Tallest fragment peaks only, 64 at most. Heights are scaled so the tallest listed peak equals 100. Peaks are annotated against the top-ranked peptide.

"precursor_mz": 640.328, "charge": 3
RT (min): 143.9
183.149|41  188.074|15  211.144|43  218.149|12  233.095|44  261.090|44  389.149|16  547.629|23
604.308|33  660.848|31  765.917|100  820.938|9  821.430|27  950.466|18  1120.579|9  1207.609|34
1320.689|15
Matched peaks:
- 218.149: y2+ +AK
- 950.466: y8+
- 1120.579: y10+ +GI
- 1207.609: y11+ +S
- 604.308: y11++
- 1320.689: y12+ +I
- 660.848: y12++
- 765.917: y14++ +PI
- 261.090: b2+ +ME
- 389.149: b3+ +Q
- 820.938: y15-H2O++
- 821.430: y15-NH3++
- 233.095: a2+
- 183.149: int(PI-CO)
- 211.144: int(PI)
Peptide matches:
* MEQPIISGIAFNRDEAK (confidence 0.90)
Modifications: none
Bonds covered: 7 of 16
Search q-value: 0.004
Organism: Pseudomonas putida
Observed mass: 1917.962 Da

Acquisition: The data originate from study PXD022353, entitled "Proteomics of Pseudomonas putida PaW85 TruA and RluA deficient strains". Taxon: Pseudomonas putida KT2440. Experimental condition: strain: PaW85 (KT2440 isogenic); material: whole cells; genotype: rluA deletion; medium: M9 glucose + casamino acids; time: mid-log phase. Peptides were generated by digestion with trypsin. Acquisition instrument: LTQ Orbitrap XL.